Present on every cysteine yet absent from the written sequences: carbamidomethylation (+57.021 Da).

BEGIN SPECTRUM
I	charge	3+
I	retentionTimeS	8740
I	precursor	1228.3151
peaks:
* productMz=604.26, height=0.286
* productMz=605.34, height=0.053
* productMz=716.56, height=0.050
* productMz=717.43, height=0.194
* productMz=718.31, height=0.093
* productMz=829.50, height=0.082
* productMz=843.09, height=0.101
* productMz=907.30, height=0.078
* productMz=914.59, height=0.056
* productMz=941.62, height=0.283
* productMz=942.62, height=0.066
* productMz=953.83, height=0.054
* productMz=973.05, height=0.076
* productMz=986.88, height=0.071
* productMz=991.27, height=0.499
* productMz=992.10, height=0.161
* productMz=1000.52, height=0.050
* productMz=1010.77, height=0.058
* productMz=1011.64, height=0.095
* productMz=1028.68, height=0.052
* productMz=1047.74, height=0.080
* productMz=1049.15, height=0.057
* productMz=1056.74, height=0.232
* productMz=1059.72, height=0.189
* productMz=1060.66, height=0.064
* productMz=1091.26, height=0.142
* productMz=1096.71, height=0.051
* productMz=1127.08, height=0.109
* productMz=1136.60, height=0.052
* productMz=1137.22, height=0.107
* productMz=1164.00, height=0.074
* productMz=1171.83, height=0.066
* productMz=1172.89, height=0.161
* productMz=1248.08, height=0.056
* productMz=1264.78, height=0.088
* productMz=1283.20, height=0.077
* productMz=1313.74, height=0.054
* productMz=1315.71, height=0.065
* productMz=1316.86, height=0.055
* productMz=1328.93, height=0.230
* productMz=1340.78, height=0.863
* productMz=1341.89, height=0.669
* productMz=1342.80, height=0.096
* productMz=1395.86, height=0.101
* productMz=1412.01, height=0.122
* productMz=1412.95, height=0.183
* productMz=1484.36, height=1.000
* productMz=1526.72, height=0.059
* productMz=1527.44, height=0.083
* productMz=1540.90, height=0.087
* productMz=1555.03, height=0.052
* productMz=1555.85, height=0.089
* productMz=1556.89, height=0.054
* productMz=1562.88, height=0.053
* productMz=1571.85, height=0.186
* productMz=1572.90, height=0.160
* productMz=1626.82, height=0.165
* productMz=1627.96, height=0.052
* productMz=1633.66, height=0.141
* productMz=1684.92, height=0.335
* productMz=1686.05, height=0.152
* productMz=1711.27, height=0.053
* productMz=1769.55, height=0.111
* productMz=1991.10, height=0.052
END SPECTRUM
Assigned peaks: no assignments
First choice: no peptide assigned

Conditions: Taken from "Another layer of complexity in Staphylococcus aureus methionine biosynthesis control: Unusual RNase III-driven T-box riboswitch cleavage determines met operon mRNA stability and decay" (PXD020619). organism=Staphylococcus aureus subsp. aureus str. Newman. Peptides were generated by digestion with trypsin. The peptide ions were fragmented by CID. MS2 resolution: low (0.5 m/z tolerance).